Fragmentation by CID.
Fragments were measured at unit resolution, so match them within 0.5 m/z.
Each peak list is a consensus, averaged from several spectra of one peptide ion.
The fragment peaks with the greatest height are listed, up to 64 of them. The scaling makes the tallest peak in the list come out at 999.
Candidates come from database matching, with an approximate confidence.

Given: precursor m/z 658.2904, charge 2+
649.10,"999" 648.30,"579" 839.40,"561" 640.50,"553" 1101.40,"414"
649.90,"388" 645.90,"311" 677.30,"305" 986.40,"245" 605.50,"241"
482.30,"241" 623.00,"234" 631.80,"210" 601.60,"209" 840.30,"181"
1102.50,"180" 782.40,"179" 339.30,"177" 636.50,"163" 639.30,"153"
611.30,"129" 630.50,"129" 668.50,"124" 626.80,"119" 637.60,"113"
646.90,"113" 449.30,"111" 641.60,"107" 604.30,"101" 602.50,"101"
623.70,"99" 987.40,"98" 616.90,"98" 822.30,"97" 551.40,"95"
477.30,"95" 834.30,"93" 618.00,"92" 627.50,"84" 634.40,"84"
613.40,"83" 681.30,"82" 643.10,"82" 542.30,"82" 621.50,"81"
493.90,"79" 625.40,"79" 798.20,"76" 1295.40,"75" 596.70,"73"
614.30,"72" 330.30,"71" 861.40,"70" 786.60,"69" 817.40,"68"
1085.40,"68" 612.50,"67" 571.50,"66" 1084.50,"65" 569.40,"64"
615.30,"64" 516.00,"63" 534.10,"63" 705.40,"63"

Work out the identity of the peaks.
330.30 (b3), 449.30 (a4), 477.30 (b4), 482.30 (y3), 493.90 (y8 2+), 551.40 (y9 2+), 611.30 (y4), 648.30 (b6), 649.10 (precursor-H2O 2+), 705.40 (b7), 782.40 (y6), 817.40 (b8-NH3), 834.30 (b8), 839.40 (y7), 840.30 (y7 isotope), 986.40 (y8), 987.40 (y8 isotope), 1084.50 (y9-NH3), 1101.40 (y9), 1102.50 (y9 isotope)

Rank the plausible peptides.
* ITDFGNGEC[+57.0215]FR (prob. 0.99)